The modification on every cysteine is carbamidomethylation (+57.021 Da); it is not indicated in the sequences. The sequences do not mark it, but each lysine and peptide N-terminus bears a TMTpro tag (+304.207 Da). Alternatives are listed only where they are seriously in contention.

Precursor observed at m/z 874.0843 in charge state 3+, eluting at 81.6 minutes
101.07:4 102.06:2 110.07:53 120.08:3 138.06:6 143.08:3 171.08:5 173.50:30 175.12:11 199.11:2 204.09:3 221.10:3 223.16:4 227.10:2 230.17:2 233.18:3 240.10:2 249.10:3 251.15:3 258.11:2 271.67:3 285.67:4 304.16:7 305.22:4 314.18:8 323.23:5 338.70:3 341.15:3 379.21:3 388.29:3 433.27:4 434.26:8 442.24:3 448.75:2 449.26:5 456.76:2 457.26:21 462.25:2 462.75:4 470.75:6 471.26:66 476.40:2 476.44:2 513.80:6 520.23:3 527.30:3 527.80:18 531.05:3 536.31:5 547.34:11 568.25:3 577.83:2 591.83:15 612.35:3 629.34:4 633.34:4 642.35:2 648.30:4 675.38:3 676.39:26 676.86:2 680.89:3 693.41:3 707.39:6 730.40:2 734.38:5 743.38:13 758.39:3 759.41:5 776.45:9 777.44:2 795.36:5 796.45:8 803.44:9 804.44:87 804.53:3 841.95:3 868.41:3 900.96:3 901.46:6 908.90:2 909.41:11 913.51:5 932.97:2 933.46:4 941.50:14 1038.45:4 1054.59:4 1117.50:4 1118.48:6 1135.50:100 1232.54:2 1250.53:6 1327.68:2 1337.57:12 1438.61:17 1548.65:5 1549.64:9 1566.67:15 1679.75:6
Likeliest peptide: ELEQHIQTSDPENFQSEER
Match probability: 99%
Elemental formula: C104[13C]7H171N29[15N]2O42; Theoretical neutral mass: 2619.2373 Da; Cleavages seen: 17 of 18; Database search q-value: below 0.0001; Organism: Mus musculus; Measured neutral mass: 2619.231 Da; Order not fixed by the main ion series: S16-E17
Peak labels:
m/z 175.12: y1+
m/z 304.16: y2+
m/z 520.23: y4+
m/z 648.30: y5+
m/z 795.36: y6+
m/z 909.41: y7+
m/z 1038.45: y8+
m/z 1135.50: y9+
m/z 568.25: y9++
m/z 1250.53: y10+
m/z 1337.57: y11+
m/z 1438.61: y12+
m/z 1566.67: y13+
m/z 1679.75: y14+
m/z 908.90: y15++
m/z 434.26: b1+
m/z 547.34: b2+
m/z 676.39: b3+
m/z 804.44: b4+
m/z 941.50: b5+
m/z 471.26: b5++
m/z 1054.59: b6+
m/z 527.80: b6++
m/z 591.83: b7++
m/z 642.35: b8++
m/z 743.38: b10++
m/z 1117.50: y9-H2O+
m/z 1118.48: y9-NH3+
m/z 1548.65: y13-H2O+
m/z 1549.64: y13-NH3+
m/z 462.25: b5-H2O++
m/z 462.75: b5-NH3++
m/z 633.34: b8-H2O++
m/z 676.86: b9-H2O++
m/z 734.38: b10-H2O++
m/z 776.45: a4+
m/z 913.51: a5+
m/z 868.41: parent-NH3+++
m/z 199.11: int(PE-CO)
m/z 223.16: int(HI-CO)
m/z 227.10: int(PE)
m/z 240.10: int(EQ-H2O)
m/z 251.15: int(HI)
m/z 258.11: int(EQ)
m/z 341.15: int(PEN)
m/z 379.21: int(QHI)
m/z 101.07: Q immonium
m/z 102.06: E immonium
m/z 110.07: H immonium
m/z 120.08: F immonium
m/z 305.22: whole tag

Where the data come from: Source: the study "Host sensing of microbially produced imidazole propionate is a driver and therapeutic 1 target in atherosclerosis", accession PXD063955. Material from Mus musculus was analysed. The digesting enzyme was trypsin. Fragment spectra were generated by HCD and measured on Orbitrap Fusion.